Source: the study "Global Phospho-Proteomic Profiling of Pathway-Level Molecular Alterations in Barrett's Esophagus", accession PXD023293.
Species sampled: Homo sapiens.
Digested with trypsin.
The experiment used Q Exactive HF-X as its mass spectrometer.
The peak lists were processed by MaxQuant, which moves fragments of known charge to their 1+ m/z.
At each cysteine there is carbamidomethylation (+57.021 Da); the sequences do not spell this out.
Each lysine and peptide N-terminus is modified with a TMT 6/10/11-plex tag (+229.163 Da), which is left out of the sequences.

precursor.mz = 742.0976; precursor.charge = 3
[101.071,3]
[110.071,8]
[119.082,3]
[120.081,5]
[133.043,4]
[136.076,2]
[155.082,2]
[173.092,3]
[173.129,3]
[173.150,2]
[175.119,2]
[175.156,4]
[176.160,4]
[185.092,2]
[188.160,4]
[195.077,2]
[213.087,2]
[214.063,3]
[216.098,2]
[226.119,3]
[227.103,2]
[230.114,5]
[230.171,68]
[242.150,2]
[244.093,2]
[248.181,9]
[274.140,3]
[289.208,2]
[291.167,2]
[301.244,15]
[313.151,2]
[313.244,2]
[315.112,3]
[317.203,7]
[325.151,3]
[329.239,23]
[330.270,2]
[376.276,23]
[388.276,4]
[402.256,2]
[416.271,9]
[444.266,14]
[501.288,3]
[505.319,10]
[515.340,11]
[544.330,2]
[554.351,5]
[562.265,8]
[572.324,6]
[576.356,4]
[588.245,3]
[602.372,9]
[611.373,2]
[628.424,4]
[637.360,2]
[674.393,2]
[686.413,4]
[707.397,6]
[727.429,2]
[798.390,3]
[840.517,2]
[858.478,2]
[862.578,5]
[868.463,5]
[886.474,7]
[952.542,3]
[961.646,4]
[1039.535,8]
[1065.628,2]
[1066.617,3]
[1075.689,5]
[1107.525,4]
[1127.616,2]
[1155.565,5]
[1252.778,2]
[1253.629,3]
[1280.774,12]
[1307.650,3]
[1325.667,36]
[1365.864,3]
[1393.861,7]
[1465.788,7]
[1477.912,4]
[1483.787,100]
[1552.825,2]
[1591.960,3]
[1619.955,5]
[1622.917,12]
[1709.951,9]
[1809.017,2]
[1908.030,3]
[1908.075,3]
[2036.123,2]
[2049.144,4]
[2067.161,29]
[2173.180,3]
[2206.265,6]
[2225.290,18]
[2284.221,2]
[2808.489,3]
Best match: SVVSPSSFENVKEK
ID confidence: 0.99
Competing matches: none found
Modifications: only the fixed ones
Formula: C91[13C]12H169N20[15N]3O30
Theoretical neutral mass: 2223.2719 Da
Precursor mass error: -0.4 ppm
Intensity explained: 27%
Bond coverage: 9 of 13
Protein: Cell division control protein 42 homolog (CDC42, P60953)
Protein positions: 83-96
Protein's organism: Homo sapiens
Observed mass: 2223.271 Da
Cleavage: one end was not made by the enzyme
Interpreted peaks: y1 = 376.276; y2 = 505.319; y3 = 862.578; y4 = 961.646; y5 = 1075.689; y10 = 1622.917; y11 = 1709.951; y12 = 1809.017; y13 = 1908.075; b1 = 317.203; b2 = 416.271; b3 = 515.340; b4 = 602.372; a1 = 289.208; a2 = 388.276; Imm-F = 120.081; whole tag = 230.171